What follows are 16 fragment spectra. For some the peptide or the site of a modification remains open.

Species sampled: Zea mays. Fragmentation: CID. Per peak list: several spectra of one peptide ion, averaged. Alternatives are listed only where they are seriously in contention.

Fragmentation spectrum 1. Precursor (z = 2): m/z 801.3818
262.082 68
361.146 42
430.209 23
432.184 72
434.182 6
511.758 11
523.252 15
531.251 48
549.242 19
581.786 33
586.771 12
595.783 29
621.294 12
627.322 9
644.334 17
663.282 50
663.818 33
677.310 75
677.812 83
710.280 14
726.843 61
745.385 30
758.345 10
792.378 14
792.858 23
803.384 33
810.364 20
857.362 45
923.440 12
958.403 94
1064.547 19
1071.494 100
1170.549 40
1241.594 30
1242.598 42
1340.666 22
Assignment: TC(cam)VAVLTGHNHYVM
Est. probability: 0.99
Elemental formula: C69H108N20O20S2 | Bonds covered: 11 of 13
Marked peaks:
- b2+, 262.082
- b3+, 361.146
- internal C(cam)VAV, 430.209
- b4+, 432.184
- b5+, 531.251
- y4+, 549.242
- b11-H2O++, 586.771
- b11++, 595.783
- y11++, 621.294
- b6+, 644.334
- y5+, 663.282
- b12++, 677.310
- b12++ 13C, 677.812
- b13++, 726.843
- b7+, 745.385
- prec-NH3++, 792.858
- y7+, 857.362
- y8+, 958.403
- y9+, 1071.494
- y10+, 1170.549
- y11+, 1241.594
- y11+ 13C, 1242.598
- y12+, 1340.666

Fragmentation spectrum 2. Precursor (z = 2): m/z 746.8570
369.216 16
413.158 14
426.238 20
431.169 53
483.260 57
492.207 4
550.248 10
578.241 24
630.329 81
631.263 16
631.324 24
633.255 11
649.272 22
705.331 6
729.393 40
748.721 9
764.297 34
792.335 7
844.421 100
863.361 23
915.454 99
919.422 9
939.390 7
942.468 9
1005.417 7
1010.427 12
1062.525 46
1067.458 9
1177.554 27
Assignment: SDLDFADVFGGPPR
Est. probability: 0.99
Elemental formula: C67H97N17O22 | Bonds covered: 9 of 13
Marked peaks:
- y3+, 369.216
- b4-H2O+, 413.158
- y4+, 426.238
- b4+, 431.169
- y5+, 483.260
- a5+, 550.248
- b5+, 578.241
- y6+, 630.329
- b6-H2O+, 631.263
- y6+ 13C, 631.324
- b6+, 649.272
- y7+, 729.393
- b7+, 764.297
- y8+, 844.421
- b8+, 863.361
- y9+, 915.454
- b9+, 1010.427
- y10+, 1062.525
- b10+, 1067.458
- y11+, 1177.554

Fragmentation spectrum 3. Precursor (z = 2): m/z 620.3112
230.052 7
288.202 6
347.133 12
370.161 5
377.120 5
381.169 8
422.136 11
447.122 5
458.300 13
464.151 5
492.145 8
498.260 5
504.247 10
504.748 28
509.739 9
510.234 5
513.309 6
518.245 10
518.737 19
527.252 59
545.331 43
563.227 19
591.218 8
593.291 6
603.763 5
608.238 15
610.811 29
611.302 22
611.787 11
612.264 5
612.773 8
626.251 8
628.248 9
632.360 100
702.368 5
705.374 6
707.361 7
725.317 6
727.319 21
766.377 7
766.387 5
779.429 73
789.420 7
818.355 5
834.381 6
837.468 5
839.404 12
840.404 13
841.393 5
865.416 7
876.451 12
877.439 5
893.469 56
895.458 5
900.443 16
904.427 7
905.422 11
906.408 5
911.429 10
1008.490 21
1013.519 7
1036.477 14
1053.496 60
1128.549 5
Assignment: SVC(cam)NFSSGLIR
Est. probability: 0.99
Elemental formula: C52H86N16O17S | Bonds covered: 7 of 10
Marked peaks:
- y2+, 288.202
- b3+, 347.133
- internal C(cam)NF, 422.136
- y4+, 458.300
- y9-H2O++, 518.245
- y9-NH3++, 518.737
- y9++, 527.252
- y5+, 545.331
- b5-NH3+, 591.218
- b5+, 608.238
- prec-H2O++, 611.302
- prec-NH3++, 611.787
- y6+, 632.360
- y7+, 779.429
- y8+, 893.469
- y9-NH3+, 1036.477
- y9+, 1053.496

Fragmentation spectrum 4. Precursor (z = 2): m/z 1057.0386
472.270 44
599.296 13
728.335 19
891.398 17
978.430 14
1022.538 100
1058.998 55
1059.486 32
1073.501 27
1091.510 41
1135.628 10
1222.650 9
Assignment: TPSLAEEYSLPPQEVPVEK
Est. probability: 0.90
Elemental formula: C95H149N21O33 | Bonds covered: 6 of 18
Marked peaks:
- y4+, 472.270
- b6+, 599.296
- b7+, 728.335
- b8+, 891.398
- b9+, 978.430
- y9+, 1022.538
- b10-H2O+, 1073.501
- b10+, 1091.510
- y10+, 1135.628
- y11+, 1222.650

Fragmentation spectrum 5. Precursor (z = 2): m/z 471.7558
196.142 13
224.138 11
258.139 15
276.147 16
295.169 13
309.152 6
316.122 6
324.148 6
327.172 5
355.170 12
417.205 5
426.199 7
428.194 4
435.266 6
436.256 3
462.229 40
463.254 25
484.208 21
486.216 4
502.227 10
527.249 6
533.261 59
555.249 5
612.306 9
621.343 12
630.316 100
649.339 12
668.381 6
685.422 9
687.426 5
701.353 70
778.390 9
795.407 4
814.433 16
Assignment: QLAPAWEK
Est. probability: 0.99
Elemental formula: C44H67N11O12 | Bonds covered: 6 of 7
Marked peaks:
- b2-H2O+, 224.138
- y2-H2O+, 258.139
- y2+, 276.147
- b3-H2O+, 295.169
- internal WE, 316.122
- internal PAW, 355.170
- y3+, 462.229
- internal PAWE, 484.208
- y4+, 533.261
- y5-H2O+, 612.306
- y5+, 630.316
- b6-H2O+, 649.339
- y6+, 701.353
- y7+, 814.433

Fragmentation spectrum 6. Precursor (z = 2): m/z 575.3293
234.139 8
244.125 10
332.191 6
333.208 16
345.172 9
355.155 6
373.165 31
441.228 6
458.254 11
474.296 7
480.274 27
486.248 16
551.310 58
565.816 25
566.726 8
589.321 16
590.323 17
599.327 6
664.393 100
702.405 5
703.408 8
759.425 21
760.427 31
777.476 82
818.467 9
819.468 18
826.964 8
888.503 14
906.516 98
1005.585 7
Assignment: SGVEILAFVSK
Est. probability: 0.99
Elemental formula: C53H88N12O16 | Bonds covered: 8 of 10
Marked peaks:
- y2+, 234.139
- b3+, 244.125
- internal LAF, 332.191
- y3+, 333.208
- a4+, 345.172
- b4-H2O+, 355.155
- b4+, 373.165
- a5+, 458.254
- y4+, 480.274
- b5+, 486.248
- y5+, 551.310
- b6+, 599.327
- y6+, 664.393
- y7+, 777.476
- y8-H2O+, 888.503
- y8+, 906.516
- y9+, 1005.585

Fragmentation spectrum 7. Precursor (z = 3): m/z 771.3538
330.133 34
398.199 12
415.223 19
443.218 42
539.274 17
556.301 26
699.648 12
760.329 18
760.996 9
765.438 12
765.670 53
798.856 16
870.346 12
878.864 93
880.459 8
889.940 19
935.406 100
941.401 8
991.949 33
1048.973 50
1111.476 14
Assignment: TNNLIC(cam)C(cam)MSHNSDSIFSALK
Est. probability: 0.90
Elemental formula: C95H154N28O33S3 | Bonds covered: 7 of 19
Marked peaks:
- b3+, 330.133
- a4+, 415.223
- b4+, 443.218
- b5-NH3+, 539.274
- b5+, 556.301
- y18+++, 699.648
- y7+, 765.438
- prec-NH3+++, 765.670
- y14++, 798.856
- y15-NH3++, 870.346
- y15++, 878.864
- y8+, 880.459
- y16++, 935.406
- y17++, 991.949
- y18++, 1048.973

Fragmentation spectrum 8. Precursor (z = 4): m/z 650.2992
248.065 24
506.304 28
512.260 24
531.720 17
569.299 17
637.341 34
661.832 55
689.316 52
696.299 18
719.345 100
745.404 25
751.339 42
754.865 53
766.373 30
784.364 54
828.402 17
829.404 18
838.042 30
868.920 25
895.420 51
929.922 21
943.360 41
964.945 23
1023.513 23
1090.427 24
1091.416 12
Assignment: SC(cam)VWHASDFADGELKEEMFAIR
Est. probability: 0.99
Elemental formula: C114H168N30O36S2 | Bonds covered: 13 of 21
Marked peaks:
- b2+, 248.065
- y4+, 506.304
- y8++, 512.260
- y5+, 637.341
- y11++, 661.832
- y18+++, 689.316
- y12++, 719.345
- y19+++, 751.339
- y13++, 754.865
- y6+, 766.373
- y20+++, 784.364
- y14++, 828.402
- y7+, 895.420
- b8+, 943.360
- y17++, 964.945
- y8+, 1023.513
- b9+, 1090.427
- b9+ 13C, 1091.416

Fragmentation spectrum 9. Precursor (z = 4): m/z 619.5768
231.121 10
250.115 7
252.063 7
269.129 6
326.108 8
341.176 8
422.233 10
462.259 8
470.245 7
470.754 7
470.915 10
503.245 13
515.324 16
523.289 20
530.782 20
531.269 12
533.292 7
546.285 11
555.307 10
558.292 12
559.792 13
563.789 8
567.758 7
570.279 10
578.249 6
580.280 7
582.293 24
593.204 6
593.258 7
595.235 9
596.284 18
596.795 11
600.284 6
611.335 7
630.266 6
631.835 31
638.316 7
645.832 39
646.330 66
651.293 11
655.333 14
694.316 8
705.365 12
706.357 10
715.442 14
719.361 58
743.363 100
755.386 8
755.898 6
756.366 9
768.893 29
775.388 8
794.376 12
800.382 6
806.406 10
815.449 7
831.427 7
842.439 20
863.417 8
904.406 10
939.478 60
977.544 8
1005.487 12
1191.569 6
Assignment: TAITQLTHHGMVFVPVGYTFGAK
Est. probability: 0.90
Elemental formula: C115H175N29O30S | Bonds covered: 9 of 22
Marked peaks:
- y4+, 422.233
- y9++, 470.245
- y9++ 13C, 470.754
- y5+, 523.289
- b10++, 530.782
- b11++, 596.284
- b11++ 13C, 596.795
- b6-NH3+, 611.335
- b12++, 645.832
- b13++, 719.361
- y7+, 743.363
- b14++, 768.893
- y8+, 842.439
- y9+, 939.478
- b11+, 1191.569

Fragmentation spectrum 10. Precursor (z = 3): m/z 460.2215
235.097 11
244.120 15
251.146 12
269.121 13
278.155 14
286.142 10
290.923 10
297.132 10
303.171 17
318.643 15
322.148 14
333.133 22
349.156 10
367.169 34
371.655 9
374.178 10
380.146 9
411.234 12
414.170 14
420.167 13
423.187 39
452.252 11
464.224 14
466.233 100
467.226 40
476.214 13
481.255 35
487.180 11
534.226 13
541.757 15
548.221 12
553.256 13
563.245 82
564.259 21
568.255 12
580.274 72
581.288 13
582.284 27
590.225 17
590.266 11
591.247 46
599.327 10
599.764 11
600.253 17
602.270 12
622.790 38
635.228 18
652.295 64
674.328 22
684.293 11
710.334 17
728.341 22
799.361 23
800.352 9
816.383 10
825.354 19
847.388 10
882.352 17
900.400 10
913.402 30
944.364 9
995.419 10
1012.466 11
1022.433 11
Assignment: TQHIGDFNYQR
Est. probability: 0.99
Elemental formula: C60H87N19O19 | Bonds covered: 5 of 10 | Protein match: Lon protease homolog, mitochondrial (LON2, P93648)
Marked peaks:
- y2+, 303.171
- b3-H2O+, 349.156
- b3+, 367.169
- internal HIGD, 423.187
- y3+, 466.233
- y4-NH3+, 563.245
- y4+, 580.274
- b6+, 652.295
- b7+, 799.361
- b7+ 13C, 800.352
- y7-NH3+, 882.352
- b8+, 913.402
- y8+, 1012.466

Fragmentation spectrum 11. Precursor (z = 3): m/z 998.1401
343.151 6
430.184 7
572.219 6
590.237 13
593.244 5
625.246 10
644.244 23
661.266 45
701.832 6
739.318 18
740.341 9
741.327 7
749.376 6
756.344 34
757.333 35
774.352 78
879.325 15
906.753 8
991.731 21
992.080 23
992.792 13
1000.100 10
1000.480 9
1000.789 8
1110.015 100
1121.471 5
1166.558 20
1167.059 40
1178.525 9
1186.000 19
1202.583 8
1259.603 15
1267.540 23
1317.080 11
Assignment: SATTDNALPSSPVASEASKPPSDDFPEFK
Est. probability: 0.60
Lower-ranked matches: other, probability 0.40
Marked peaks:
- b6-H2O+, 572.219
- b6+, 590.237
- b7-NH3+, 644.244
- b7+, 661.266
- b8-H2O+, 756.344
- b8-NH3+, 757.333
- b8+, 774.352
- y21++, 1110.015
- y22++, 1166.558
- y22++ 13C, 1167.059
- y10+, 1178.525

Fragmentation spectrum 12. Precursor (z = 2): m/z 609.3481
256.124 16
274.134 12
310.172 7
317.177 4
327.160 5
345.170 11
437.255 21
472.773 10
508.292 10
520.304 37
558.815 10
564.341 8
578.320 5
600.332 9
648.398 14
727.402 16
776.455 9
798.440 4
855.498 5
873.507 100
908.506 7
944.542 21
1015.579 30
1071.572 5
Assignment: TTAAPQKPLYK
Est. probability: 0.99
Elemental formula: C56H92N14O16 | Bonds covered: 9 of 10
Marked peaks:
- b3-H2O+, 256.124
- b3+, 274.134
- y2+, 310.172
- a4+, 317.177
- b4-H2O+, 327.160
- b4+, 345.170
- y7++, 437.255
- y8++, 472.773
- y9++, 508.292
- y4+, 520.304
- y10++, 558.815
- internal PQKPL, 564.341
- prec-H2O++, 600.332
- y5+, 648.398
- internal PQKPLY, 727.402
- y6+, 776.455
- y7+, 873.507
- b9+, 908.506
- y8+, 944.542
- y9+, 1015.579
- b10+, 1071.572

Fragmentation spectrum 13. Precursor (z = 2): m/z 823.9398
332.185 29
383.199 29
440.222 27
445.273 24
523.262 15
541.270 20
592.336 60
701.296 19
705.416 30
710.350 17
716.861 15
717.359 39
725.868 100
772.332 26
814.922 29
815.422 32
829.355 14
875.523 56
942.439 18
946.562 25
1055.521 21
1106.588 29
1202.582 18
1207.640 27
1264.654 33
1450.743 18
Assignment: PVWGTC(cam)AGLIFLANK
Est. probability: 0.99
Elemental formula: C77H119N19O19S | Bonds covered: 11 of 14
Marked peaks:
- y3+, 332.185
- b3+, 383.199
- b4+, 440.222
- y4+, 445.273
- b5-H2O+, 523.262
- b5+, 541.270
- y5+, 592.336
- b6+, 701.296
- y6+, 705.416
- y13-H2O++, 716.861
- y13-NH3++, 717.359
- y13++, 725.868
- b7+, 772.332
- prec-H2O++, 814.922
- prec-NH3++, 815.422
- b8+, 829.355
- y8+, 875.523
- b9+, 942.439
- y9+, 946.562
- b10+, 1055.521
- y10+, 1106.588
- b11+, 1202.582
- y11+, 1207.640
- y12+, 1264.654
- y13+, 1450.743

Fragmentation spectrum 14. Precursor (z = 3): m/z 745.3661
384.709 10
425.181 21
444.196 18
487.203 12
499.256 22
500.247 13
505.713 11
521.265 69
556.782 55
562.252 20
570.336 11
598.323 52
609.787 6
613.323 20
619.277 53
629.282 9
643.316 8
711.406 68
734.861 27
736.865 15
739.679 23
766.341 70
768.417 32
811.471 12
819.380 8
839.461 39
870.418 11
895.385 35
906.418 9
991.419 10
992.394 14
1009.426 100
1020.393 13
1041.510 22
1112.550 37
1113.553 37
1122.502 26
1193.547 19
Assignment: RNEVVLGASDAINEFGWDNK
Est. probability: 0.99
Elemental formula: C97H148N28O33 | Bonds covered: 12 of 19
Marked peaks:
- b7++, 384.709
- b4+, 499.256
- b10++, 521.265
- b11++, 556.782
- y4+, 562.252
- a5+, 570.336
- b5+, 598.323
- b12++, 613.323
- y5+, 619.277
- b6+, 711.406
- b14++, 734.861
- prec-NH3+++, 739.679
- y6+, 766.341
- b7+, 768.417
- a8+, 811.471
- b8+, 839.461
- y7+, 895.385
- y8-H2O+, 991.419
- y8-NH3+, 992.394
- y8+, 1009.426
- b10+, 1041.510
- b11+, 1112.550
- b11+ 13C, 1113.553
- y9+, 1122.502
- y10+, 1193.547

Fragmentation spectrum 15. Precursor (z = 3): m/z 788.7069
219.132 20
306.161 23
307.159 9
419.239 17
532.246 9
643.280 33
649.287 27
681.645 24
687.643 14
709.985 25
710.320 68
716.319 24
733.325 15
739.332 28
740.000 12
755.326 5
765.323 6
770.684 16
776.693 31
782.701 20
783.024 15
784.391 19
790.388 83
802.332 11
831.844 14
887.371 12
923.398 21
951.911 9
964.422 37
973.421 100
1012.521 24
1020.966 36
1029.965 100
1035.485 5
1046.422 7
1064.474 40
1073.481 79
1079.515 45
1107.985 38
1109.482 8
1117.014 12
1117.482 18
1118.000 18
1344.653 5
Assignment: SSTAHHGSSAEEDGHIGLATLSSI
Est. probability: 0.90
Elemental formula: C97H154N30O39 | Bonds covered: 8 of 23
Marked peaks:
- y2+, 219.132
- y3+, 306.161
- y3+ 13C, 307.159
- y4+, 419.239
- b8+, 765.323
- prec-H2O+++, 782.701
- prec-NH3+++, 783.024
- b16++, 802.332
- b18++, 887.371
- b10+, 923.398
- b20-H2O++, 964.422
- b20++, 973.421
- b21-H2O++, 1020.966
- b21++, 1029.965
- b22-H2O++, 1064.474
- b22++, 1073.481
- b23-H2O++, 1107.985
- b23++, 1117.014

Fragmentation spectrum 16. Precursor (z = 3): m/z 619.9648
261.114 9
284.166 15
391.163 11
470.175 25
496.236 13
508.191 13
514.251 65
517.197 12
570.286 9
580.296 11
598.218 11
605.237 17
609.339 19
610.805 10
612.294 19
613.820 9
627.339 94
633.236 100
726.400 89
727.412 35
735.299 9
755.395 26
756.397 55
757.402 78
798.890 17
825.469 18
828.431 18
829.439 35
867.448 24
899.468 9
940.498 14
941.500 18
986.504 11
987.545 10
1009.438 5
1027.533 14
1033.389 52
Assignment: TC(cam)HAYPTSDVVIETHK
Est. probability: 0.99
Elemental formula: C80H124N22O27S | Bonds covered: 10 of 15 | Protein match: Ferredoxin-1, chloroplastic (FDX1, P27787)
Marked peaks:
- internal YP, 261.114
- y2+, 284.166
- b4+, 470.175
- y4-H2O+, 496.236
- b9-H2O++, 508.191
- y4+, 514.251
- b9++, 517.197
- a5+, 605.237
- y5+, 627.339
- b5+, 633.236
- y6+, 726.400
- y6+ 13C, 727.412
- y14++, 798.890
- y7+, 825.469
- y8+, 940.498
- y9+, 1027.533
- b9+, 1033.389